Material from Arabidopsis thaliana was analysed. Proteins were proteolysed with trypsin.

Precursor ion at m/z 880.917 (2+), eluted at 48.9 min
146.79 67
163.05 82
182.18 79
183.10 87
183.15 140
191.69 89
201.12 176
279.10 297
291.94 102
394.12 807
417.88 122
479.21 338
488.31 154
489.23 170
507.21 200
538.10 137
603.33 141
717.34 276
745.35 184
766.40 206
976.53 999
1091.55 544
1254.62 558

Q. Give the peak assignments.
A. {"488.31": "y(4)", "603.33": "y(5) +D", "766.40": "y(6) +Y", "976.53": "y(8) +PL", "1091.55": "y(9) +D", "1254.62": "y(10) +Y", "279.10": "b(2) +YD", "394.12": "b(3) +D", "507.21": "b(4) +L", "479.21": "a(4)", "489.23": "int. LYDP", "717.34": "int. PLYDLD"}

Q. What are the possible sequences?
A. YDDLYDPLYDLDIK (confidence 99%)

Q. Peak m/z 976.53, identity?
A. m/z 976.53, ion y(8), the last 8 residues (PLYDLDIK), charge 1+.